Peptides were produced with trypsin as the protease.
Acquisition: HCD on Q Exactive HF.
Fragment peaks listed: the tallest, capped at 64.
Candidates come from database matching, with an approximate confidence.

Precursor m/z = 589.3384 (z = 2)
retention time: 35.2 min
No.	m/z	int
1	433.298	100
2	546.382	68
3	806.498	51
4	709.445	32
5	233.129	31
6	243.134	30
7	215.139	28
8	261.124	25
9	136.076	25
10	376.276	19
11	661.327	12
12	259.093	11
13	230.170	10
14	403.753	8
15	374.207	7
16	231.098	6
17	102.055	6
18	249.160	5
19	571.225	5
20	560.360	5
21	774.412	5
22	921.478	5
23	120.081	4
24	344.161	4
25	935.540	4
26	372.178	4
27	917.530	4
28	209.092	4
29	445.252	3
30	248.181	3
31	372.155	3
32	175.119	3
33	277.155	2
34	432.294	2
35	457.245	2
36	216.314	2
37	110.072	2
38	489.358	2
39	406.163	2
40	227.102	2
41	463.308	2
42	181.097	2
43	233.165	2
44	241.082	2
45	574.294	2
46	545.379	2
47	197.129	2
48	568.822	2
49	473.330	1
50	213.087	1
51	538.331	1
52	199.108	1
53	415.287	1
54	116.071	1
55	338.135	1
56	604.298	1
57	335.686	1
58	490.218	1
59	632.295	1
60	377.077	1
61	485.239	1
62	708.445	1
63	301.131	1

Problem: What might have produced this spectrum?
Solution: LEEPYLGK(tmt), probability 0.99

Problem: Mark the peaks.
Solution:
m/z 433.30: y2
m/z 546.38: y3
m/z 806.50: y5
m/z 709.45: y4
m/z 233.13: PY-CO internal
m/z 243.13: b2
m/z 215.14: a2
m/z 261.12: PY internal
m/z 136.08: Y immonium
m/z 376.28: y1
m/z 259.09: EE internal
m/z 230.17: cleaved tag
m/z 403.75: y5(2+)
m/z 374.21: PYL internal
m/z 231.10: EE-CO internal
m/z 102.06: E immonium
m/z 249.16: YL-CO internal
m/z 935.54: y6
m/z 372.18: b3
m/z 917.53: y6-H2O
m/z 209.09: EP-H2O internal
m/z 277.16: YL internal
m/z 227.10: EP internal
m/z 241.08: EE-H2O internal
m/z 199.11: EP-CO internal
m/z 415.29: y2-H2O
m/z 604.30: a5
m/z 632.30: b5

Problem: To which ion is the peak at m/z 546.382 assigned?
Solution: Peak m/z 546.382 -> y3: the last 3 residues (LGK), charge 1+.